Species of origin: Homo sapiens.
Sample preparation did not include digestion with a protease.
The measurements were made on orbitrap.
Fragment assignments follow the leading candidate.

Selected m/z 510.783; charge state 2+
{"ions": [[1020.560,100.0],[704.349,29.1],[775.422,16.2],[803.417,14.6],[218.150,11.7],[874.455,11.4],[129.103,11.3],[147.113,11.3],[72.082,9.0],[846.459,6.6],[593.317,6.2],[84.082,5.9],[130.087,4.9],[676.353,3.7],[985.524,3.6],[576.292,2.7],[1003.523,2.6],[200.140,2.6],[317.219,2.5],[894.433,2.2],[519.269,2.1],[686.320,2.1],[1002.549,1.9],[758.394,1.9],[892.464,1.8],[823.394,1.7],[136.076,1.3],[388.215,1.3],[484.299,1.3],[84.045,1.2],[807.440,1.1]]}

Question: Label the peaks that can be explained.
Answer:
72.082	immonium V
84.045	immonium Q-NH3
84.082	immonium K-NH3
129.103	y1-H2O
130.087	y1-NH3
147.113	y1
200.140	y2-H2O
218.150	y2
317.219	y3
519.269	b5
576.292	b6
676.353	a7
704.349	b7
775.422	a8
803.417	b8
807.440	y8
846.459	a9
874.455	b9
1020.560	precursor

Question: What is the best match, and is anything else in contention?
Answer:
1) GRGTFGQVAK (99%)

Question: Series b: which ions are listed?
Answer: b5, b6, b7, b8 and b9.